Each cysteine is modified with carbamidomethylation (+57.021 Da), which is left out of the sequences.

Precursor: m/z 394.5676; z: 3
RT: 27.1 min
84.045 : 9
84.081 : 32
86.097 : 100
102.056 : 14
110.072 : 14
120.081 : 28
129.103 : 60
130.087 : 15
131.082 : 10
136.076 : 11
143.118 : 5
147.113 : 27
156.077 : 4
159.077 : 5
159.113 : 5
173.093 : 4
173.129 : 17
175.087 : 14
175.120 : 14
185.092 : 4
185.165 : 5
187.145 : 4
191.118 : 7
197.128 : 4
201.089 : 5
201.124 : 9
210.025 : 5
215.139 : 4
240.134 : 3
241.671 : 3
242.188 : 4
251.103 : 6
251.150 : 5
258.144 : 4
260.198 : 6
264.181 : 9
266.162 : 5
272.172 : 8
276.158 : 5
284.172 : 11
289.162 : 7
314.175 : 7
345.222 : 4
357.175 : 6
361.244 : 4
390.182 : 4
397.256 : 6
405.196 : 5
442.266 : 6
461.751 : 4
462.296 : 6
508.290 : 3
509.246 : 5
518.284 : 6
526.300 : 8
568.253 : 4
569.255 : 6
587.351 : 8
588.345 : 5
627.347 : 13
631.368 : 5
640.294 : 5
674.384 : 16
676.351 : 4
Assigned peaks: 84.045 imm(E-H2O); 84.081 imm(K-NH3); 86.097 imm(L/I); 102.056 imm(E); 110.072 imm(H); 129.103 y1-H2O; 130.087 y1-NH3; 147.113 y1; 242.188 b2; 266.162 y2-H2O; 284.172 y2; 314.175 y5(2+); 397.256 y3; 442.266 b4; 461.751 y8-H2O(2+); 508.290 y4-H2O; 526.300 y4; 627.347 y5
Proposed peptide: LKEAITELHK
Est. probability: 0.99
Chemical formula: C53H92N14O16; Theoretical neutral mass: 1180.6816 Da; Mass error: -0.5 ppm; Intensity explained: 52%; Backbone bonds with an ion: 7 of 9; From protein: DUF4139 domain-containing protein (Esi_0069_0067, D8LRN5); Location: 210-219; Species: Ectocarpus siliculosus; Observed mass: 1180.681 Da; Order taken from the database: L1-K2, E3-A4

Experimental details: Taxonomy: Ectocarpus siliculosus. Conditions of this sample: strain: Ec32; material: histones from isolated nuclei; extract: acid-extracted histones, SDS-PAGE gel band, protease digest. The proteins were cleaved with trypsin. Which instrument and fragmentation? Q Exactive HF-X and HCD.